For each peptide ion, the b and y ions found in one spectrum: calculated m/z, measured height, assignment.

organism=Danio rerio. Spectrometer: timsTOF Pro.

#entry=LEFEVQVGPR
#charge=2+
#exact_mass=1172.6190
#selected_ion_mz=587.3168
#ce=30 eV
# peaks
931.500: 100 = y8 / 784.431: 48 = y7 / 329.193: 23 = y3 / 428.262: 16 = y4 / 556.320: 13 = y5 / 1060.542: 12 = y9 / 519.245: 8 = b4 / 618.313: 6 = b5 / 243.134: 5 = b2 / 746.372: 4 = b6
390.202: 3 = b3 / 845.440: 3 = b7 / 272.172: 2 = y2 / 655.389: 2 = y6 / 902.462: 1 = b8

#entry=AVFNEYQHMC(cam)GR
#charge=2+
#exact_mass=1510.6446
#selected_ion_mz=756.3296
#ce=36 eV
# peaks
392.171: 100 = y3 / 788.329: 98 = y6 / 232.140: 95 = y2 / 318.181: 66 = b3 / 523.212: 62 = y4 / 951.392: 62 = y7 / 724.330: 54 = b6 / 1120.488: 40 = b9 / 1080.435: 33 = y8 / 432.224: 26 = b4
660.270: 26 = y5 / 989.448: 22 = b8 / 1341.546: 22 = y10 / 1194.478: 21 = y9 / 852.389: 12 = b7 / 561.267: 9 = b5

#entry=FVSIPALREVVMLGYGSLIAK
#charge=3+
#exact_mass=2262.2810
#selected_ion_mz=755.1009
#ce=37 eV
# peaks
910.492: 100 = b17++ / 751.435: 56 = y7 / 1052.581: 50 = y10 / 1058.614: 50 = y20++ / 909.021: 47 = y17++ / 808.456: 44 = y8 / 1009.079: 39 = y19++ / 588.372: 37 = y6 / 860.495: 36 = y16++ / 1059.095: 26 = b20++
921.540: 13 = y9 / 965.563: 11 = y18++ / 447.260: 10 = b4 / 1112.646: 10 = b10

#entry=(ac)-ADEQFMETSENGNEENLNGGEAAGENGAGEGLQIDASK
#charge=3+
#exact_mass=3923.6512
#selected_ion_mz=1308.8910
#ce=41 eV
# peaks
994.382: 100 = b8 / 915.927: 86 = y20++ / 486.183: 83 = b4 / 1466.145: 79 = y30++ / 358.124: 71 = b3 / 893.335: 69 = b7 / 420.209: 65 = y4 / 661.352: 58 = y6 / 305.182: 51 = y3 / 758.866: 46 = y16++
972.948: 38 = y21++ / 1516.669: 38 = y31++ / 533.293: 35 = y5 / 774.436: 31 = y7 / 764.292: 28 = b6 / 794.384: 28 = y17++ / 633.251: 25 = b5 / 831.457: 25 = y8

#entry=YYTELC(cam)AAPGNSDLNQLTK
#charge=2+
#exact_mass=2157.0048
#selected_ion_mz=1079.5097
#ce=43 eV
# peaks
972.413: 100 = b8 / 830.339: 98 = b6 / 670.308: 75 = b5 / 1488.711: 59 = y14 / 918.489: 54 = y8 / 1186.606: 53 = y11 / 901.376: 48 = b7 / 327.134: 46 = b2 / 428.182: 43 = b3 / 557.224: 42 = b4
1032.532: 42 = y9 / 1089.553: 42 = y10 / 1257.643: 38 = y12 / 361.245: 37 = y3 / 603.346: 36 = y5 / 248.160: 35 = y2 / 1069.466: 28 = b9 / 716.430: 23 = y6 / 831.457: 16 = y7 / 489.303: 15 = y4
1328.680: 15 = y13 / 1126.487: 14 = b10

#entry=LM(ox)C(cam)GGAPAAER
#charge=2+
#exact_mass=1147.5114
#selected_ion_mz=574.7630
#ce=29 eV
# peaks
375.199: 100 = y3 / 446.236: 83 = y4 / 888.399: 75 = y9 / 728.369: 64 = y8 / 261.127: 40 = b2 / 421.157: 31 = b3 / 543.289: 27 = y5 / 671.347: 13 = y7 / 606.237: 12 = b6 / 614.326: 12 = y6
1035.435: 12 = y10

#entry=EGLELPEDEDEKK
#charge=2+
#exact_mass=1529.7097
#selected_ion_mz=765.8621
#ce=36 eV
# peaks
989.442: 100 = y8 / 300.155: 43 = b3 / 429.198: 34 = b4 / 648.320: 26 = y5 / 275.208: 17 = y2 / 519.277: 17 = y4 / 1127.474: 17 = b10 / 1102.526: 17 = y9 / 404.250: 16 = y3 / 763.347: 16 = y6
542.282: 15 = b5 / 768.377: 12 = b7 / 892.389: 10 = y7 / 1344.653: 8 = y11 / 1231.569: 4 = y10 / 1256.516: 4 = b11

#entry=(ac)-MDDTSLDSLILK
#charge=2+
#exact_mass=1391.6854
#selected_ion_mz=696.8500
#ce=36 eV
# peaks
260.197: 100 = y2 / 688.424: 56 = y6 / 888.540: 53 = y8 / 989.588: 53 = y9 / 486.365: 52 = y4 / 404.112: 51 = b3 / 289.085: 45 = b2 / 373.281: 41 = y3 / 801.508: 29 = y7 / 505.160: 28 = b4
705.276: 27 = b6 / 592.192: 26 = b5 / 573.397: 22 = y5 / 907.335: 9 = b8 / 1104.615: 9 = y10 / 1219.642: 9 = y11

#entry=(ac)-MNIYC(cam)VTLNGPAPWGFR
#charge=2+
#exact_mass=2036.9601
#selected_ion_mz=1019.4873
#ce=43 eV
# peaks
662.341: 100 = y5 / 564.249: 83 = b4 / 288.101: 67 = b2 / 401.185: 67 = b3 / 887.452: 66 = y8 / 379.209: 55 = y3 / 724.279: 52 = b5 / 830.431: 49 = y7 / 1001.495: 48 = y9 / 1037.479: 30 = b8
733.378: 30 = y6 / 924.395: 30 = b7 / 1215.627: 28 = y11 / 322.187: 23 = y2 / 565.288: 19 = y4 / 823.348: 18 = b6 / 1114.579: 15 = y10 / 1208.544: 11 = b10 / 1637.789: 9 = y14 / 1474.726: 6 = y13
1151.522: 5 = b9 / 1314.695: 5 = y12

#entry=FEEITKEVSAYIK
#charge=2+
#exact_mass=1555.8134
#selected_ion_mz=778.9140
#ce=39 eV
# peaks
809.440: 100 = y7 / 494.297: 90 = y4 / 406.161: 89 = b3 / 277.118: 80 = b2 / 1038.583: 80 = y9 / 581.329: 70 = y5 / 260.197: 69 = y2 / 680.398: 68 = y6 / 620.293: 66 = b5 / 423.260: 61 = y3
937.535: 58 = y8 / 519.245: 52 = b4 / 976.499: 51 = b8 / 1063.531: 51 = b9 / 877.430: 30 = b7 / 1151.667: 30 = y10 / 748.388: 15 = b6 / 1134.568: 14 = b10 / 1280.710: 13 = y11